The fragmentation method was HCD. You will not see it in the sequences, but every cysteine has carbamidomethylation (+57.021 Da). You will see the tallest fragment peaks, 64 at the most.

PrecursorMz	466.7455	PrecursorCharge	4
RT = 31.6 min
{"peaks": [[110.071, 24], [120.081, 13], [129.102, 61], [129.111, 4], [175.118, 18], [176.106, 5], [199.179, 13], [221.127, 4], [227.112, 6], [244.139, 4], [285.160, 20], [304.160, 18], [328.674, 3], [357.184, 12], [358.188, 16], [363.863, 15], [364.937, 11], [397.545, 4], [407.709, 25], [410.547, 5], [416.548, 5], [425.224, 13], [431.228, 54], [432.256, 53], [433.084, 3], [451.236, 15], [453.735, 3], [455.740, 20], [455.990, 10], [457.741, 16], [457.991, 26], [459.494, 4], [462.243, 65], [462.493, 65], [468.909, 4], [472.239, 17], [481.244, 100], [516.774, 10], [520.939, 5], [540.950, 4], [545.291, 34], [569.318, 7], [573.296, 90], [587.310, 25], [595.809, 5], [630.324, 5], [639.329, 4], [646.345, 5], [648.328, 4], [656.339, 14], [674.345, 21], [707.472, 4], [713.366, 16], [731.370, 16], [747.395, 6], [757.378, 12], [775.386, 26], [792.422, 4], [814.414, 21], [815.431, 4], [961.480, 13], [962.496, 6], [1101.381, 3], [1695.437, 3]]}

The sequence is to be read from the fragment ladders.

The precursor ion (m/z 466.7455, charge 4+) has a neutral mass of 1862.953 Da.

Reading the y ions from the C-terminus, with water plus a proton (19.018) as the start:
y1 175.118: +156.100 = R
y2 304.160: +129.042 = E
y3 432.256: +128.096 = K
y4 569.318: +137.062 = H
y5 656.339: +87.021 = S
y6 713.366: +57.027 = G
y7 814.414: +101.048 = T
y8 961.480: +147.066 = F
Subtract the last y ion from the whole peptide (MH+): 902.48 = a gap, left open

b ions: N-terminus first, starting mass one proton (1.007):
b2 244.139: +243.132 = a gap, perhaps D + K, or R + S
b ion 573.296: +329.157 = a gap, left open
b ion 674.345: +101.049 = T
b ion 775.386: +101.041 = T

Between the cleavages of b 775.386 and y 961.480, by the precursor mass: 128.10 = K

Together the steps give [243.132][329.157]TTKFTGSHKER, with each open stretch written as its mass.

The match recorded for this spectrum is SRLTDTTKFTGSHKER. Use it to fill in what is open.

Gap 243.132 -> SR (243.133)
Gap 329.157 -> LTD (329.159)
Total: 1862.960 Da calculated, 1862.953 Da from the precursor.

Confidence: 99%
Fragment annotation: 110.071: immonium H | 120.081: immonium F | 129.111: immonium R | 175.118: y1 | 221.127: b4-NH3 2+ | 227.112: b2-NH3 | 244.139: b2 | 285.160: y4 2+ | 304.160: y2 | 328.674: y5 2+ | 357.184: y6 2+ | 363.863: y9 3+ | 397.545: y10 3+ | 407.709: y7 2+ | 431.228: y11 3+ | 432.256: y3 | 462.243: precursor-H2O 4+ | 462.493: precursor-NH3 4+ | 472.239: y8-H2O 2+ | 481.244: y8 2+ | 516.774: b9-H2O 2+ | 520.939: b14 3+ | 540.950: y14 3+ | 545.291: y9 2+ | 569.318: y4 | 573.296: b5 | 595.809: y10 2+ | 646.345: y11 2+ | 648.328: b12 2+ | 656.339: y5 | 674.345: b6 | 713.366: y6 | 747.395: a7 | 757.378: b7-H2O | 775.386: b7 | 814.414: y7 | 961.480: y8